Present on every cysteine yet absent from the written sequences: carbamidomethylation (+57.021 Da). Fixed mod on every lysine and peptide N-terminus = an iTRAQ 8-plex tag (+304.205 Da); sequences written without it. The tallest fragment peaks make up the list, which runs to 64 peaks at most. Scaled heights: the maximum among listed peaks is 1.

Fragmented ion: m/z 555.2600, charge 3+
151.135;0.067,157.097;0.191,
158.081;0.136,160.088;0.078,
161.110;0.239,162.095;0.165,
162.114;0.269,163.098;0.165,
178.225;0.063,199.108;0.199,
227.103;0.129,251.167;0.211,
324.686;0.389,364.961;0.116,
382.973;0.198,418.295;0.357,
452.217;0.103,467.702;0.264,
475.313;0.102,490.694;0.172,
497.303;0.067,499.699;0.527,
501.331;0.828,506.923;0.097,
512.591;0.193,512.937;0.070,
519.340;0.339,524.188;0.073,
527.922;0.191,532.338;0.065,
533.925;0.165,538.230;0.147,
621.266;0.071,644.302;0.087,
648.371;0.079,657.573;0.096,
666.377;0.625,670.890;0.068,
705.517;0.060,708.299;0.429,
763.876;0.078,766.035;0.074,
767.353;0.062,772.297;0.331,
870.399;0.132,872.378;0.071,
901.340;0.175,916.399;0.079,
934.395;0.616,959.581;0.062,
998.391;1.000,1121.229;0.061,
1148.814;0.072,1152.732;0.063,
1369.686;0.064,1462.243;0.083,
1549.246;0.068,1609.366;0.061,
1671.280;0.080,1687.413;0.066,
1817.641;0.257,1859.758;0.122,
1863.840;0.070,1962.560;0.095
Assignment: LTM[+15.9949]PESM[+15.9949]SM[+15.9949]ER
Conf.: very high, 99%
Mods: oxidation on M3, oxidation on M7 and oxidation on M9; Monoisotopic mass: 1662.7570 Da; Precursor mass error: +0.7 ppm; Cleavages seen: 6 of 10; Residues the ladder does not order: S6-M7, S8-R11
Peaks accounted for: b1 at 418.295, y8-CH4SO++ at 467.702, y8-H2O++ at 490.694, y8++ at 499.699, b2-H2O at 501.331, b2 at 519.340, parent-CH4SO+++ at 533.925, y4 at 538.230, y5-CH4SO at 621.266, b3-H2O at 648.371, b3 at 666.377, y6-CH4SO at 708.299, y6 at 772.297, y7 at 901.340, y8-CH4SO at 934.395, y8 at 998.391

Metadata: The biological material was derived from Phaeodactylum tricornutum. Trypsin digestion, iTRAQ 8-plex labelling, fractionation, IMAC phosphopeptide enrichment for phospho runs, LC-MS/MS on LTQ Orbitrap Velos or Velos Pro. Experimental condition: material: cells; fraction: fraction 4. The instrument in this experiment was LTQ Orbitrap Velos.